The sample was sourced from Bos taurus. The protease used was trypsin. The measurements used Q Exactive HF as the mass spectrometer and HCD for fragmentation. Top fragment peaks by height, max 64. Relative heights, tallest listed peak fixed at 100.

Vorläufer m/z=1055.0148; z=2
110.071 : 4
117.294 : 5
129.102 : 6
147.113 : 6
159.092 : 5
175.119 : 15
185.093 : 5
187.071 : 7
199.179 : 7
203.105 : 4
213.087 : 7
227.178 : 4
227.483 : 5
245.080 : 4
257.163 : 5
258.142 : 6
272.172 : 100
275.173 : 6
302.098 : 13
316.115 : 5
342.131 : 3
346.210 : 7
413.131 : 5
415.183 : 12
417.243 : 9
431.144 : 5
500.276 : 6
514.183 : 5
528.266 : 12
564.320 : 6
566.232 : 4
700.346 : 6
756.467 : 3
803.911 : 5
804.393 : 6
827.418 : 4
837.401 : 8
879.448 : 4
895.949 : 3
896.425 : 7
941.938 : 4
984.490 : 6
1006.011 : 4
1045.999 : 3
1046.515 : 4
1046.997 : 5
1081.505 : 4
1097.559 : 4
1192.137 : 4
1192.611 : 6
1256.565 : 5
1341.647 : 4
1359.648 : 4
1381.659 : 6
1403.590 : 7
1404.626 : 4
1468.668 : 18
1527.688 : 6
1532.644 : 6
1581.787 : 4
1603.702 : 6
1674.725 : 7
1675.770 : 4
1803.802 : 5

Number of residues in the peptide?
It contains 19 residues.

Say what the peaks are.
y1-H2O	129.102
y1	147.113
imm. W	159.092
a2	199.179
b2	227.178
y2-H2O	257.163
y2-NH3	258.142
y2	275.173
y3	346.210
y4	417.243
a5	500.276
b5	528.266
y5	564.320
y7	879.448
y17++	941.938
parent-H2O++	1045.999
parent-NH3++	1046.515
y9	1081.505
b11-H2O	1097.559
b13-H2O	1341.647
b13	1359.648
y12	1381.659
y13	1468.668
b14-H2O	1527.688
y14	1581.787
b15-NH3	1675.770

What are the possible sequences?
1) LLDDAISGDKSDEWFAAQK	very strong

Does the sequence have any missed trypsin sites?
Yes: after K10 (1 in all).